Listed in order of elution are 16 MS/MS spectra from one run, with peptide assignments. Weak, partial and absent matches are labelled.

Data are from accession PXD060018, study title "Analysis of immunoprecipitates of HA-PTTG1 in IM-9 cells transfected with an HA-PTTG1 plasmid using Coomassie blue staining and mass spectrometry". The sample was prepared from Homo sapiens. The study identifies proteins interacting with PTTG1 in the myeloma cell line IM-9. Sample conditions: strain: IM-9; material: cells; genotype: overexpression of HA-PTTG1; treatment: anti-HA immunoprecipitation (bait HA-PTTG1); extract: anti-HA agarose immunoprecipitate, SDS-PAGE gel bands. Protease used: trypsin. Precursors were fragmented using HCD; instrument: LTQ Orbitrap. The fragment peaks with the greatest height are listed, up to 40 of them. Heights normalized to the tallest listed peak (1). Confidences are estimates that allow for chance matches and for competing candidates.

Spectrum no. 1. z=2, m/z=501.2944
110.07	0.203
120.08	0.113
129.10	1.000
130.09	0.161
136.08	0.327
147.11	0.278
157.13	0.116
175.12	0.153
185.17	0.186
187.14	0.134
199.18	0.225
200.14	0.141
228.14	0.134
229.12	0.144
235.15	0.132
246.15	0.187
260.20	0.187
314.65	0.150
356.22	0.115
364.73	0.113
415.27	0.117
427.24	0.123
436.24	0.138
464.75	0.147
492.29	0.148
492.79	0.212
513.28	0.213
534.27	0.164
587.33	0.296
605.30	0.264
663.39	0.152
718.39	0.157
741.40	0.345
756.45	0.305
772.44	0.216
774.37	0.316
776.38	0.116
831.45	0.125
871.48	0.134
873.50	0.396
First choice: KTGKPMINL
Confidence: 0.99
Close rivals: nothing close
Annotated peaks: 246.15 = y2 | 587.33 = y5 | 772.44 = y7 | 873.50 = y8 | 415.27 = b4 | 756.45 = b7 | 228.14 = y2-H2O | 229.12 = y2-NH3 | 427.24 = b8-NH3++ | 492.29 = prec-H2O++ | 492.79 = prec-NH3++

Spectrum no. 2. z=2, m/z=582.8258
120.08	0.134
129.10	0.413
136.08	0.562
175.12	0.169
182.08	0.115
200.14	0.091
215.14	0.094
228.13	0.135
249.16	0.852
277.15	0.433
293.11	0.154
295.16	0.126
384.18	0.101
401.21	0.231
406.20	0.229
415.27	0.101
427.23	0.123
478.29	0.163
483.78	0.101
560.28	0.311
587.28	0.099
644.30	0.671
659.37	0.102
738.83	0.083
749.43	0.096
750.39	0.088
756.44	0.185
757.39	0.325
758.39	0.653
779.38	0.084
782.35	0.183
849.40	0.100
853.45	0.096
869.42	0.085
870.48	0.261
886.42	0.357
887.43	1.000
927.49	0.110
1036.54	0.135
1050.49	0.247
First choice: KTGKPMINLY
Confidence: 0.99
Close rivals: nothing close
Annotated peaks: 182.08 = y1 | 295.16 = y2 | 750.39 = y6 | 1036.54 = y9 | 415.27 = b4 | 756.44 = b7 | 870.48 = b8 | 277.15 = y2-H2O | 853.45 = b8-NH3 | 427.23 = b8-NH3++ | 483.78 = b9-NH3++ | 136.08 = Y immonium

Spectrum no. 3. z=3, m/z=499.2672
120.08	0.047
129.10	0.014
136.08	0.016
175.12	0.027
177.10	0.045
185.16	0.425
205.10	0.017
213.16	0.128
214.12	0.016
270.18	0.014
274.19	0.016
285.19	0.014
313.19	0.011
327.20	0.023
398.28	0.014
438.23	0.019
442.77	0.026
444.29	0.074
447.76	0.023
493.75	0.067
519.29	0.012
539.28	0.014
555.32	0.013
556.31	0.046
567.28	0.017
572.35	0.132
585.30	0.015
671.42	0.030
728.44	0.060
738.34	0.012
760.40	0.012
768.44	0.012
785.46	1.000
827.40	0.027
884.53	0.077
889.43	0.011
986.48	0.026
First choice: KALNEINQFYQK
Confidence: 0.90
Close rivals: nothing close
Annotated peaks: 438.23 = y3 | 585.30 = y4 | 827.40 = y6 | 556.31 = b5 | 129.10 = y1-H2O | 539.28 = b5-NH3 | 120.08 = F immonium | 136.08 = Y immonium

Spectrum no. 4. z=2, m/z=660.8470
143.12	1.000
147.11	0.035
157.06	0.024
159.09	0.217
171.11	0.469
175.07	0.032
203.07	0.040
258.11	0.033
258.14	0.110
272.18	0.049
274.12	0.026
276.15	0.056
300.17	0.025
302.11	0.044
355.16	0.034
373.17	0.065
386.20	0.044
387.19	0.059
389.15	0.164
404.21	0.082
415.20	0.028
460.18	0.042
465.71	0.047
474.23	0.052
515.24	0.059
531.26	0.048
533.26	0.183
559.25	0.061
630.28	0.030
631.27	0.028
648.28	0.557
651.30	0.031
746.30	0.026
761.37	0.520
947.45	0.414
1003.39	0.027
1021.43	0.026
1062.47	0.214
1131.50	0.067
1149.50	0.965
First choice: KEEERLEQEK picked at isotope +3
Confidence: 0.60
Close rivals: another sequence or form [0.40]
Annotated peaks: 147.11 = y1 | 276.15 = y2 | 404.21 = y3 | 533.26 = y4 | 258.14 = b2 | 387.19 = b3 | 386.20 = y3-H2O | 515.24 = y4-H2O

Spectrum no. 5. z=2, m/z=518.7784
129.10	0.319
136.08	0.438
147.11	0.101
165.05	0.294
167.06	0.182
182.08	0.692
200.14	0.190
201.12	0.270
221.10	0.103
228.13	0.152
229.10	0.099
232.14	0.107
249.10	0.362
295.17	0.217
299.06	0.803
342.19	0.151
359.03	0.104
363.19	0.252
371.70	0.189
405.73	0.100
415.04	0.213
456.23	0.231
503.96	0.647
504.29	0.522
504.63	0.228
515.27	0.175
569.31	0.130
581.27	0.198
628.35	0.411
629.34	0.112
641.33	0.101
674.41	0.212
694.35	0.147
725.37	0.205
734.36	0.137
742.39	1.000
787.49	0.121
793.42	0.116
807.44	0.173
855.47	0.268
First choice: TGKPMINLY
Confidence: 0.98
Close rivals: nothing close
Annotated peaks: 182.08 = y1 | 295.17 = y2 | 515.27 = b5 | 628.35 = b6 | 742.39 = b7 | 371.70 = b7++ | 855.47 = b8 | 725.37 = b7-NH3 | 363.19 = b7-NH3++ | 342.19 = int PMI | 456.23 = int PMIN | 569.31 = int PMINL | 136.08 = Y immonium

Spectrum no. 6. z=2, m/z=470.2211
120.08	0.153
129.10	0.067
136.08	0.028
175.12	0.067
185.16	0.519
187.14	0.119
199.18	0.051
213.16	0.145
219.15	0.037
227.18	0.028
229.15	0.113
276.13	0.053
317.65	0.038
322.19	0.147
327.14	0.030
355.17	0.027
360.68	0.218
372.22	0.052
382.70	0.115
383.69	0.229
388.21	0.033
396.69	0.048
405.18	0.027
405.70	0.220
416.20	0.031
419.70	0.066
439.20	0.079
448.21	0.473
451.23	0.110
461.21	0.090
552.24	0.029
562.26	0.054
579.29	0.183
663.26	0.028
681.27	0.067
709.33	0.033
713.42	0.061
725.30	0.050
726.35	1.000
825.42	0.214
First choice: ERFESDR picked at isotope +1
Confidence: 0.35
Close rivals: another sequence or form [0.65]
Annotated peaks: 175.12 = y1 | 327.14 = y5++ | 562.26 = b4 | 416.20 = b3-NH3 | 461.21 = prec-NH3++ | 120.08 = F immonium

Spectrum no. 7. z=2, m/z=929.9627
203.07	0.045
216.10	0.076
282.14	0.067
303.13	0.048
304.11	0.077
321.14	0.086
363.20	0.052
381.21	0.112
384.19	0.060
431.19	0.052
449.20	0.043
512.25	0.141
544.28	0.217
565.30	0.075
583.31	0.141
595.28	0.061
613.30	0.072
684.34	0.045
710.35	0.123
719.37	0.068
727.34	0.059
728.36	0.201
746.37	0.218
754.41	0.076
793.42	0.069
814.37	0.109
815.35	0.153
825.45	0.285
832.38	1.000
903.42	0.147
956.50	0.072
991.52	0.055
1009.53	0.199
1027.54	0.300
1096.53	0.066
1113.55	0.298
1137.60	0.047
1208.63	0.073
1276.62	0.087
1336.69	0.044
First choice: TTPPSVYPLAPGSAAQTNS
Confidence: 0.90
Close rivals: nothing close
Annotated peaks: 321.14 = y3 | 449.20 = y4 | 832.38 = y9 | 903.42 = y10 | 1113.55 = y12 | 1276.62 = y13 | 583.31 = b6 | 746.37 = b7 | 956.50 = b9 | 1027.54 = b10 | 203.07 = y2-NH3 | 303.13 = y3-H2O | 304.11 = y3-NH3 | 431.19 = y4-H2O | 814.37 = y9-H2O | 815.35 = y9-NH3 | 1096.53 = y12-NH3 | 282.14 = b3-H2O | 565.30 = b6-H2O | 728.36 = b7-H2O | 1009.53 = b10-H2O | 216.10 = int TN | 381.21 = int PPSV | 384.19 = int PGSAA | 512.25 = int PGSAAQ | 544.28 = int PPSVY

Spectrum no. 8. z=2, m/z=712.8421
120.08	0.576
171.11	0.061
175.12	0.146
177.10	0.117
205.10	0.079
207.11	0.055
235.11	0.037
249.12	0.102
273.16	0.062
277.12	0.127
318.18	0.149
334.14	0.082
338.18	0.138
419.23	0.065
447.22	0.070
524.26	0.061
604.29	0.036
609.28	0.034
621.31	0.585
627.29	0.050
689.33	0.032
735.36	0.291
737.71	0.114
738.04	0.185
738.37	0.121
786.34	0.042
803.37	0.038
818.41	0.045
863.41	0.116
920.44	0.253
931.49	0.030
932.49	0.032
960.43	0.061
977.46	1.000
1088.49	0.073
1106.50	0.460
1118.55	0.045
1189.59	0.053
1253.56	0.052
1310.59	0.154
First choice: M(+15.99)SVLGGAPGHNPDR picked at isotope +1
Confidence: 0.65
Close rivals: M(+15.99)SVLGGAGPHNPDR picked at isotope +1 [0.05]; another sequence or form [0.30]
These differ by one swap of neighbours.
Annotated peaks (first sequence): 175.12 = y1 | 863.41 = y8 | 920.44 = y9 | 977.46 = y10 | 1189.59 = y12 | 334.14 = b3 | 447.22 = b4 | 960.43 = y10-NH3 | 419.23 = a4

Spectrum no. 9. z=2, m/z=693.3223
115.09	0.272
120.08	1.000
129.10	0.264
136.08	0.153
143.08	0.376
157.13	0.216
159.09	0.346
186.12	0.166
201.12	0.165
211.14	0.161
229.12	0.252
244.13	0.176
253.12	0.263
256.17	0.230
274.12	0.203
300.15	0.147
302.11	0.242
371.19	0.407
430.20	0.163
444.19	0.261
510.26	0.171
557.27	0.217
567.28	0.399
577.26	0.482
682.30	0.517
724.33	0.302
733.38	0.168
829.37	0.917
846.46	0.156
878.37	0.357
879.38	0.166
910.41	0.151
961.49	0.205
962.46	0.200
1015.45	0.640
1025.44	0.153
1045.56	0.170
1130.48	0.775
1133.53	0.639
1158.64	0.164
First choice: AAIDWFDGKEFS
Confidence: 0.99
Close rivals: nothing close
Annotated peaks: 253.12 = y2 | 510.26 = y4 | 567.28 = y5 | 682.30 = y6 | 829.37 = y7 | 1015.45 = y8 | 1130.48 = y9 | 143.08 = b2 | 256.17 = b3 | 371.19 = b4 | 557.27 = b5 | 1133.53 = b10 | 115.09 = a2 | 186.12 = int GK | 201.12 = int ID-CO | 229.12 = int ID | 274.12 = int DW-CO | 300.15 = int AID | 302.11 = int DW | 120.08 = F immonium | 159.09 = W immonium

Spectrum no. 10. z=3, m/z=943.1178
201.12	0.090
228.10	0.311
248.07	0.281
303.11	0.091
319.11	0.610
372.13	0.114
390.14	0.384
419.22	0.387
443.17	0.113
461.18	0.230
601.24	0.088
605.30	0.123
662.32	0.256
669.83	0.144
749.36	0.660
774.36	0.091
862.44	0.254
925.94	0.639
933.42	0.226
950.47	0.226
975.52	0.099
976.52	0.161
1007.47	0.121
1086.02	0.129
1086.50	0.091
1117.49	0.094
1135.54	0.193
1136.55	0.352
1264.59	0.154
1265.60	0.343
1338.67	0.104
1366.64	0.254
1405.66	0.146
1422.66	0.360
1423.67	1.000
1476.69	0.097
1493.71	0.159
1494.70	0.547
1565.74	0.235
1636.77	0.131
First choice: VEAEDLGIYFC(+57.02)SQTTHVPP(+15.99)TFGGGTK
Confidence: 0.20
Close rivals: VEAEDLGIYFC(+57.02)SQTTHVP(+15.99)PTFGGGTK [0.20]; another sequence or form [0.60]
The site of the modification is ambiguous.
Annotated peaks (first sequence): 419.22 = y5 | 976.52 = y10 | 1086.02 = y20++ | 1264.59 = y23++ | 201.12 = a2

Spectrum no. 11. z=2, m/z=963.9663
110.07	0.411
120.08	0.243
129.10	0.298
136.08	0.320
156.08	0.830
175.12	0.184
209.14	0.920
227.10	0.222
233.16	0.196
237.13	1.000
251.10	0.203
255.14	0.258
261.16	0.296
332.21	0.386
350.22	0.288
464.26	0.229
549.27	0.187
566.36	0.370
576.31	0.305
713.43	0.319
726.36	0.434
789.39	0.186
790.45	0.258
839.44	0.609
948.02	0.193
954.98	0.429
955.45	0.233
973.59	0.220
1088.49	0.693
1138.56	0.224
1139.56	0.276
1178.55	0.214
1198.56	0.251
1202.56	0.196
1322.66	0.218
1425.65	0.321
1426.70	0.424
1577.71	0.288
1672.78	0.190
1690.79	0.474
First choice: HVINFDLPSDIEEYVH
Confidence: 0.99
Close rivals: nothing close
Annotated peaks: 156.08 = y1 | 255.14 = y2 | 789.39 = y6 | 1088.49 = y9 | 1577.71 = y13 | 1690.79 = y14 | 237.13 = b2 | 350.22 = b3 | 464.26 = b4 | 726.36 = b6 | 839.44 = b7 | 1138.56 = b10 | 1672.78 = b14 | 332.21 = b3-H2O | 209.14 = a2 | 955.45 = prec-NH3++ | 110.07 = H immonium | 120.08 = F immonium | 136.08 = Y immonium | 1139.56 = b10 M+1

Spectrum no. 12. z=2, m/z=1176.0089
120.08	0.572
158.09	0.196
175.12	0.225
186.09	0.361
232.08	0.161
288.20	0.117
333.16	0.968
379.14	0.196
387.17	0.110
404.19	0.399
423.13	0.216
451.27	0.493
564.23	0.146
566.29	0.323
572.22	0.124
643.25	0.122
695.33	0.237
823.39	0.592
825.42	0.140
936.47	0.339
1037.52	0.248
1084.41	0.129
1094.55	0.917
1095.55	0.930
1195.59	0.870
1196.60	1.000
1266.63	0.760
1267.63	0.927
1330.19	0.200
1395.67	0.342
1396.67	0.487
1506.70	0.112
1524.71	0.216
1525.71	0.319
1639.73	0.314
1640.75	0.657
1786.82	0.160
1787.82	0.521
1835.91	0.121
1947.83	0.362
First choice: not identified

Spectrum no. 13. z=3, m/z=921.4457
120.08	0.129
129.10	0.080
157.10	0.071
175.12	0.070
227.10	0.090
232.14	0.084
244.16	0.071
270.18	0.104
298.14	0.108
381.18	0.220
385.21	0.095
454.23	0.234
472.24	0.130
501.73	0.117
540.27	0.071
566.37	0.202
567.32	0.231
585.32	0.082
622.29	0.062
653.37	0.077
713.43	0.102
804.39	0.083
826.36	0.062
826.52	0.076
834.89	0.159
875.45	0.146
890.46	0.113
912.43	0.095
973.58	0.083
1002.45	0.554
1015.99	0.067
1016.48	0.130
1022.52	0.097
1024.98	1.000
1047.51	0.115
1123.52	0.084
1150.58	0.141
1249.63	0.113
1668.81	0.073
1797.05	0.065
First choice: (+43.01)-LLDSLEPPGEPGPSTNIPENDTVDGR
Confidence: 0.40
Close rivals: another sequence or form [0.60]
Annotated peaks: 175.12 = y1 | 232.14 = y2 | 1002.45 = y9 | 501.73 = y9++ | 834.89 = y16++ | 1024.98 = y20++ | 157.10 = b1 | 270.18 = b2 | 385.21 = b3 | 472.24 = b4 | 585.32 = b5 | 1015.99 = y20-H2O++ | 1016.48 = y20-NH3++ | 454.23 = b4-H2O | 567.32 = b5-H2O | 890.46 = b8-H2O | 129.10 = a1 | 227.10 = int EP | 381.18 = int EPPG

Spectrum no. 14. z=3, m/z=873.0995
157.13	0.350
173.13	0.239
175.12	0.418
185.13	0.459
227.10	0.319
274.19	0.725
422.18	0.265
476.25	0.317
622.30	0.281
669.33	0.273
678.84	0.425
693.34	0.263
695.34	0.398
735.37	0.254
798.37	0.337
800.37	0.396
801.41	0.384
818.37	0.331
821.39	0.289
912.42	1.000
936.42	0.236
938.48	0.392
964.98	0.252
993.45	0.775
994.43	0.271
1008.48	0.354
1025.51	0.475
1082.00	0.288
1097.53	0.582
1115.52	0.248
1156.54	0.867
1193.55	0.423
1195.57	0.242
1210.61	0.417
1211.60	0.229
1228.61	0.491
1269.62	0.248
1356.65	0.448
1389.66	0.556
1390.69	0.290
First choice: none found

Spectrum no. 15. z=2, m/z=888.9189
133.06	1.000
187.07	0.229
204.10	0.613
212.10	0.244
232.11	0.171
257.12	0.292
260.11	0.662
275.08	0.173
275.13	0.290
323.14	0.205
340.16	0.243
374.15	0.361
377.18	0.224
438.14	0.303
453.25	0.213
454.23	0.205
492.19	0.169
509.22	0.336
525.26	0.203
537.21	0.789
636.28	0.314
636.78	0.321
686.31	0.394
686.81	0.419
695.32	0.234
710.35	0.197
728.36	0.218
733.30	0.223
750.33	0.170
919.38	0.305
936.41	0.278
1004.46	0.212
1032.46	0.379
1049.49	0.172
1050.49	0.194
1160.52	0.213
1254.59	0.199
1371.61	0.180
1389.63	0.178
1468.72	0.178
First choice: VC(+57.02)NYVNWIQ(-17.03)QTIAAN
Confidence: 0.65
Close rivals: VC(+57.02)NYVNWIQQ(-17.03)TIAAN [0.10]; another sequence or form [0.25]
The site of the modification is ambiguous.
Annotated peaks (first sequence): 133.06 = y1 | 204.10 = y2 | 275.13 = y3 | 728.36 = y7 | 260.11 = b2 | 374.15 = b3 | 537.21 = b4 | 636.28 = b5 | 750.33 = b6 | 936.41 = b7 | 1049.49 = b8 | 1160.52 = b9 | 1389.63 = b11 | 187.07 = y2-NH3 | 257.12 = y3-H2O | 710.35 = y7-H2O | 733.30 = b6-NH3 | 919.38 = b7-NH3 | 1032.46 = b8-NH3 | 1371.61 = b11-H2O | 232.11 = a2 | 509.22 = a4 | 275.08 = int C(+57.02)N | 377.18 = int NYV | 438.14 = int C(+57.02)NY | 454.23 = int IQ(-17.03)QT | 1050.49 = b8 M+1

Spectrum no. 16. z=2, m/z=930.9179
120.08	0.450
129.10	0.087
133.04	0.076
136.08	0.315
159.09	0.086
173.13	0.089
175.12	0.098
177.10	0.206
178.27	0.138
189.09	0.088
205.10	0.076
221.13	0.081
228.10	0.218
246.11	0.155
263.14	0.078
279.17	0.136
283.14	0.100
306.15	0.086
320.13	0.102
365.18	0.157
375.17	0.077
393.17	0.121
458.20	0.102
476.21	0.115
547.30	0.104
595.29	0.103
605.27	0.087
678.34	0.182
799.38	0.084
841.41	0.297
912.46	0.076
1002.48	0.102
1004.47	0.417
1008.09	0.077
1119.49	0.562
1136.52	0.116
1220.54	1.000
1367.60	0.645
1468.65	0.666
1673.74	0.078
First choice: TSGFTFTDYYMSWVR
Confidence: 0.99
Close rivals: nothing close
Annotated peaks: 175.12 = y1 | 547.30 = y4 | 678.34 = y5 | 841.41 = y6 | 1004.47 = y7 | 1119.49 = y8 | 1220.54 = y9 | 1367.60 = y10 | 1468.65 = y11 | 189.09 = b2 | 246.11 = b3 | 393.17 = b4 | 228.10 = b3-H2O | 375.17 = b4-H2O | 476.21 = b5-H2O | 365.18 = a4 | 177.10 = int GF-CO | 205.10 = int GF | 306.15 = int GFT | 120.08 = F immonium | 136.08 = Y immonium | 159.09 = W immonium